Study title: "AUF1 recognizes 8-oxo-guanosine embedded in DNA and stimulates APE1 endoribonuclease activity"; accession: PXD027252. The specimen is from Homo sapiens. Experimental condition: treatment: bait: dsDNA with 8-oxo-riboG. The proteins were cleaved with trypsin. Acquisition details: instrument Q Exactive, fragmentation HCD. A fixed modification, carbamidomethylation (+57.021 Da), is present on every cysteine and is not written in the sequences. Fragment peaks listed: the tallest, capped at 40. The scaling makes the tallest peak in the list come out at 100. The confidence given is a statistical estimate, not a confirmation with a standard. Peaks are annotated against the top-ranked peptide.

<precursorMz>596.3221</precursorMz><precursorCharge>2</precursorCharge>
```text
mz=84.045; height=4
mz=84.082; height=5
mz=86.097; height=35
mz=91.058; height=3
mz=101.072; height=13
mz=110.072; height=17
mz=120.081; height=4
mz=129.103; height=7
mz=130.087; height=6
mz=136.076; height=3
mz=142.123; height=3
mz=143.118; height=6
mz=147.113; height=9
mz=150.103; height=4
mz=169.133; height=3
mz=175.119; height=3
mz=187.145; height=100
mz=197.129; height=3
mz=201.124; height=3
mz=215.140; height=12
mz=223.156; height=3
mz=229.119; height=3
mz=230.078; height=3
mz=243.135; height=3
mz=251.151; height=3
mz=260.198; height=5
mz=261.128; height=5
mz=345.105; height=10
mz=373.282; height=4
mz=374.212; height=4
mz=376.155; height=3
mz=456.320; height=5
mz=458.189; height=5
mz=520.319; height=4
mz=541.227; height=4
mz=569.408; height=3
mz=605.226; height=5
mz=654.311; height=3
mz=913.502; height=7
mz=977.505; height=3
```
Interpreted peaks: 84.082 Imm-K-NH3, 86.097 Imm-L/I, 129.103 y1-H2O, 130.087 y1-NH3, 147.113 y1, 187.145 a2, 197.129 b2-H2O, 201.124 int(DI-CO), 215.140 b2, 229.119 int(DI), 230.078 int(NN(deam)), 260.198 y2, 261.128 int(IM(ox)), 345.105 int(NN(deam)D), 373.282 y3, 374.212 int(IM(ox)L), 376.155 int(DIM(ox)), 456.320 y4-CH4SO, 458.189 int(LNN(deam)D), 520.319 y4, 541.227 b5-H2O, 569.408 y5-CH4SO, 654.311 b6-H2O, 913.502 y8-CH4SO, 977.505 y8
ID: TLNN(deam)DIM(ox)LIK
Assignment confidence: toss-up
Alternatives: TLN(deam)NDIM(ox)LIK [toss-up]
The doubt is over which residue is modified.